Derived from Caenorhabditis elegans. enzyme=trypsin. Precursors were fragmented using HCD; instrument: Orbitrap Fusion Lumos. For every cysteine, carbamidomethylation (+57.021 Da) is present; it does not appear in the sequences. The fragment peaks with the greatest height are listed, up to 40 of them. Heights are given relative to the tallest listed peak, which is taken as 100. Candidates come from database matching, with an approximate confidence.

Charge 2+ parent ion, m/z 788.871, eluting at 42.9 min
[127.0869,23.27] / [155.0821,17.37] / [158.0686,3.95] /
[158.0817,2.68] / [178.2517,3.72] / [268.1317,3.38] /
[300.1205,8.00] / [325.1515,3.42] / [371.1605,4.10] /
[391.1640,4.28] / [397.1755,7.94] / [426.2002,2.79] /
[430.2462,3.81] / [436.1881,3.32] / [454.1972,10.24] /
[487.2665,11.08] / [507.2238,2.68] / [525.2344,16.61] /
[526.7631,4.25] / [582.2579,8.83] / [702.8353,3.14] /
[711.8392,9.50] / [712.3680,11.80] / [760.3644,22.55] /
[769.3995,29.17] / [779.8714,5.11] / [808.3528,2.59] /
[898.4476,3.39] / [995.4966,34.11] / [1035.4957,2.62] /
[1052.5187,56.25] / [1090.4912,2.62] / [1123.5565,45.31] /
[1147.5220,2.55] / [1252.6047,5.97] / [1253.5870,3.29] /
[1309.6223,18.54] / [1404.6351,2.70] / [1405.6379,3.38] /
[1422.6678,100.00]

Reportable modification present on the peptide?
Reportable modification: yes; oxidation on P3.

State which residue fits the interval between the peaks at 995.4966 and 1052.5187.
Spacing 57.0221 -> glycine (G), residue mass 57.0215.

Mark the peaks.
- 430.2462: y4
- 487.2665: y5 +G
- 769.3995: y8 +GPQ
- 898.4476: y9 +E
- 995.4966: y10 +P
- 1052.5187: y11 +G
- 526.7631: y11^2+
- 1123.5565: y12 +A
- 1252.6047: y13 +E
- 1309.6223: y14 +G
- 1422.6678: y15 +P(ox)
- 711.8392: y15^2+
- 760.3644: y16^2+ +P
- 155.0821: b2 +GP
- 268.1317: b3 +P(ox)
- 325.1515: b4 +G
- 454.1972: b5 +E
- 525.2344: b6 +A
- 582.2579: b7 +G
- 808.3528: b9 +PE
- 1090.4912: b12 +GPQ
- 1147.5220: b13 +G
- 1035.4957: y11-17
- 1405.6379: y15-17
- 702.8353: y15-18^2+
- 436.1881: b5-18
- 507.2238: b6-18
- 127.0869: a2
- 426.2002: a5
- 779.8714: prec-18^2+
- 300.1205: int P(ox)GE
- 371.1605: int P(ox)GEA
- 397.1755: int PP(ox)GE

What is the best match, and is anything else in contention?
* GPP(ox)GEAGPEGPQGPTGR (90%)

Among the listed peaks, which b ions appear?
b2, b3, b4, b5, b6, b7, b9, b12 and b13.

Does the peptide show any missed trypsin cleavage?
None present.

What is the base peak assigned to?
m/z 1422.6678 = y15; the last 15 residues (PGEAGPEGPQGPTGR), charge 1+.